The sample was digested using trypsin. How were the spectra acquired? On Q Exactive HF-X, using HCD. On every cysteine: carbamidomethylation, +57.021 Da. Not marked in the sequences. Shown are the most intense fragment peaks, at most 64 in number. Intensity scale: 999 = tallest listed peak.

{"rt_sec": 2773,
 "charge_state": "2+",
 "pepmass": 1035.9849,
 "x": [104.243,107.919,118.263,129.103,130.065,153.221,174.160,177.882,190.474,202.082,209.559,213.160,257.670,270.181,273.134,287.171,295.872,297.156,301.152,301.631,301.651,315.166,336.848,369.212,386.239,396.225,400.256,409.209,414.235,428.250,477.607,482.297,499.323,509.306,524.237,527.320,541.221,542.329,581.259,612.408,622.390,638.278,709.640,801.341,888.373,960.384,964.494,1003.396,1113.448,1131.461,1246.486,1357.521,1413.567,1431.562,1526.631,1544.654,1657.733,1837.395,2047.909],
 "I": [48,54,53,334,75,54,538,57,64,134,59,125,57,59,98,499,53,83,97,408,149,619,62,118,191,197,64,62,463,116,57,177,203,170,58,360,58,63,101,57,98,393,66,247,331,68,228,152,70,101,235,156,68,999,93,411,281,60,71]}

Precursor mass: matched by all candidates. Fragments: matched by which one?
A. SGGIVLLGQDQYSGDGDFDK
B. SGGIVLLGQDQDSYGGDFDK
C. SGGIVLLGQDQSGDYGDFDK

Answer B: SGGIVLLGQDQDSYGGDFDK. Matched fragment ions of the b and y series: 13 for A, 16 for B and 13 for C.

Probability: 0.99
Annotation: 409.209 = y3, 524.237 = y4, 581.259 = y5, 638.278 = y6, 801.341 = y7, 888.373 = y8, 1003.396 = y9, 1131.461 = y10, 1246.486 = y11, 1431.562 = y13, 1544.654 = y14, 1657.733 = y15, 202.082 = b3, 315.166 = b4, 414.235 = b5, 527.320 = b6, 129.103 = y1-H2O, 1113.448 = y10-H2O, 1357.521 = y12-NH3, 1413.567 = y13-H2O, 1526.631 = y14-H2O, 297.156 = b4-H2O, 396.225 = b5-H2O, 509.306 = b6-H2O, 622.390 = b7-H2O, 287.171 = a4, 386.239 = a5, 499.323 = a6, 213.160 = int. IV, 270.181 = int. GIV